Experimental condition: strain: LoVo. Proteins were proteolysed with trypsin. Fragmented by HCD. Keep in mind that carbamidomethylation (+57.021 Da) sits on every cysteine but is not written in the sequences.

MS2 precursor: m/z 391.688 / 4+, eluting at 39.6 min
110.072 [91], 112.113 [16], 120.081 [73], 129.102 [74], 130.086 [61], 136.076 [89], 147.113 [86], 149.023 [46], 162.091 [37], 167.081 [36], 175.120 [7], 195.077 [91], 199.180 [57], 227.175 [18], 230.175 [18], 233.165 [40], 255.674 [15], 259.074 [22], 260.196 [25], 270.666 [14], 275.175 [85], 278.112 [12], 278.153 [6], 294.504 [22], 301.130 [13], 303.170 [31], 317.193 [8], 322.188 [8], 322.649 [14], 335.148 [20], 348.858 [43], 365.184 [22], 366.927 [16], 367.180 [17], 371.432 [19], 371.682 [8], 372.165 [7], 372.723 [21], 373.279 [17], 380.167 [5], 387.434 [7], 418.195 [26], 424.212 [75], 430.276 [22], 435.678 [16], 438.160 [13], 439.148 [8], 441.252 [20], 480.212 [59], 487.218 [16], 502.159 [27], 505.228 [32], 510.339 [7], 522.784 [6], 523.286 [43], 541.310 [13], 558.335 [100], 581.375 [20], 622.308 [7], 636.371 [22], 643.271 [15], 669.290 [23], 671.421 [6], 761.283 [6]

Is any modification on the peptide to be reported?
Yes (oxidation on M2).

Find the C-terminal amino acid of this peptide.
K (lysine).

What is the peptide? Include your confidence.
{"QM[Oxidation]EDYHYAHLIK": "99%"}

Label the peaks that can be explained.
immonium H at 110.072; y1-H2O at 129.102; y1-NH3 at 130.086; immonium Y at 136.076; y1 at 147.113; y4 2+ at 255.674; b2-NH3 at 259.074; y2 at 260.196; y7 3+ at 294.504; int(AHL) at 322.188; y8 3+ at 348.858; int(HYA) at 372.165; y6 2+ at 372.723; y3 at 373.279; y7 2+ at 441.252; b4-H2O at 502.159; y4 at 510.339; y8 2+ at 522.784; y5 at 581.375